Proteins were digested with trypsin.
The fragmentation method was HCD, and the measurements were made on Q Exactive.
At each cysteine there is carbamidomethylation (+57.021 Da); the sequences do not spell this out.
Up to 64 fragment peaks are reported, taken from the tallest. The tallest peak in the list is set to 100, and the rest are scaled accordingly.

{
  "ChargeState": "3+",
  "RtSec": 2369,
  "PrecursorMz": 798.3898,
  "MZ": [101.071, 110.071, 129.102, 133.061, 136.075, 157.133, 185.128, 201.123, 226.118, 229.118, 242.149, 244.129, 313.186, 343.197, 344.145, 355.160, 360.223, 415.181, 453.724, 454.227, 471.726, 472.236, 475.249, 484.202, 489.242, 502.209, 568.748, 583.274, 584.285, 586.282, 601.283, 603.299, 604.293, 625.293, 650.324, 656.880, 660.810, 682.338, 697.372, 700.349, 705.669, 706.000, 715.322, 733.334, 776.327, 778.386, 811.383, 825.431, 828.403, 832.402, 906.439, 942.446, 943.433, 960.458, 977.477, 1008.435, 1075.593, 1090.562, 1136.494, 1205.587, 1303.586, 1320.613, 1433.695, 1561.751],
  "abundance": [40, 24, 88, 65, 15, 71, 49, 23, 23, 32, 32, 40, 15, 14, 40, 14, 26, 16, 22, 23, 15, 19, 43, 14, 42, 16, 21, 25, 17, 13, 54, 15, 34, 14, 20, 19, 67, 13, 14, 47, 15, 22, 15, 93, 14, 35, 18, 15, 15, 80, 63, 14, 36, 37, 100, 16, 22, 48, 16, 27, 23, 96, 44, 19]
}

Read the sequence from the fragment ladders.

At charge 3+, a precursor m/z of 798.3898 gives a neutral mass of 2392.148 Da.

y ions: C-terminus first, starting mass water plus a proton (19.018):
y1 133.061: +114.043 = N
y3 360.223: +227.162 = a gap (could be K + V, in either order)
y4 475.249: +115.026 = D
y5 604.293: +129.044 = E
y6 733.334: +129.041 = E
y7 832.402: +99.068 = V
y8 960.458: +128.056 = Q
y 1303.586: +343.128 = an unread stretch
MH+ exceeds the last y ion by 1089.57, corresponding to an unread stretch

b series (read from the N-terminus; start 1.007, a proton):
b2 185.128: +184.121 = a gap (could be A + L/I, in either order)
b3 313.186: +128.058 = Q
b 650.324: +337.138 = an unread stretch
b 778.386: +128.062 = Q
b 906.439: +128.053 = Q
b 977.477: +71.038 = A
b 1090.562: +113.085 = L/I
b 1205.587: +115.025 = D
b 1320.613: +115.026 = D
b 1433.695: +113.082 = L/I
b 1561.751: +128.056 = Q

The steps fix (184.121 Da)Q(337.138 Da)QQALDDLQVEED(227.162 Da)N, where a mass stands for residues that they leave open. Read L as L or I.

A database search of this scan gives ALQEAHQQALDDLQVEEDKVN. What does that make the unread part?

184.121 = AL (calculated 184.121)
337.138 = EAH (calculated 337.139)
227.162 = KV (calculated 227.163)
Peptide mass: 2392.151 Da (calculated).

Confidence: almost certain, 99%
Explained peaks: y1 (133.061), y3 (360.223), y4 (475.249), y5 (604.293), y6 (733.334), y7 (832.402), y8 (960.458), y11 (1303.586), b2 (185.128), b3 (313.186), b6 (650.324), b7 (778.386), b8 (906.439), b8(2+) (453.724), b9 (977.477), b9(2+) (489.242), b10 (1090.562), b11 (1205.587), b11(2+) (603.299), b12 (1320.613), b12(2+) (660.810), b13 (1433.695), b14 (1561.751), y3-17 (343.197), y5-18 (586.282), y6-18 (715.322), y8-18 (942.446), y8-17 (943.433), y8-18(2+) (471.726), a2 (157.133), internal LD-28 (201.123), internal LD (229.118), internal LQ (242.149), internal DK (244.129), internal LDD (344.145), internal ALDD (415.181), internal EDKV (472.236), internal EEDK (502.209), imm(Q) (101.071), imm(H) (110.071), b8(2+) isotope (454.227)